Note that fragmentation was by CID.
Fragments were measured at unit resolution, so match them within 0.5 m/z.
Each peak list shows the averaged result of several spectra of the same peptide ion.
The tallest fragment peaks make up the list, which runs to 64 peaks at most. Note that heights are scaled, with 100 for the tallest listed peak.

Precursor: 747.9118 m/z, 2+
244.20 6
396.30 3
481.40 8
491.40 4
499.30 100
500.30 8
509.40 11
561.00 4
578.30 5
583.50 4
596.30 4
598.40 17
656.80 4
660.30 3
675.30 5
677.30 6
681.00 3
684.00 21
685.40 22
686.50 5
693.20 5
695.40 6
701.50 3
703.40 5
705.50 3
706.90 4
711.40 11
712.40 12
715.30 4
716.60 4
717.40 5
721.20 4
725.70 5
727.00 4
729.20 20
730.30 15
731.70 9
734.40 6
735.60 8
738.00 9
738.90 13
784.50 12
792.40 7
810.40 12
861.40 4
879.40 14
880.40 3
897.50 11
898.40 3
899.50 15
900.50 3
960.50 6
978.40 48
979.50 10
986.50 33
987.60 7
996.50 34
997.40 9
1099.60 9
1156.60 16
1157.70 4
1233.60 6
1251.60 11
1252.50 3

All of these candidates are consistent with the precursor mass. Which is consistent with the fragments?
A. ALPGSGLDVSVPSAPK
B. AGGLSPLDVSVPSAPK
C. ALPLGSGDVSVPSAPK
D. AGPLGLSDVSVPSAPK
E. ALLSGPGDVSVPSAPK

Answer: D
The matched b and y ions number 14 for A, 14 for B, 13 for C, 19 for D and 13 for E.

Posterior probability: 99%
Matched peaks:
* 244.20 = y2
* 396.30 = b5
* 481.40 = a6
* 491.40 = b6-H2O
* 499.30 = y5
* 500.30 = y5 isotope
* 509.40 = b6
* 578.30 = b7-H2O
* 596.30 = b7
* 598.40 = y6
* 684.00 = y14++
* 685.40 = y7
* 686.50 = y7 isotope
* 711.40 = b8
* 712.40 = y15++
* 738.90 = precursor-H2O++
* 784.50 = y8
* 792.40 = b9-H2O
* 810.40 = b9
* 879.40 = b10-H2O
* 880.40 = b10-H2O isotope
* 897.50 = b10
* 898.40 = b10 isotope
* 899.50 = y9
* 900.50 = y9 isotope
* 978.40 = b11-H2O
* 979.50 = b11-H2O isotope
* 986.50 = y10
* 987.60 = y10 isotope
* 996.50 = b11
* 997.40 = b11 isotope
* 1099.60 = y11
* 1156.60 = y12
* 1157.70 = y12 isotope
* 1233.60 = b14-H2O
* 1251.60 = b14
* 1252.50 = b14 isotope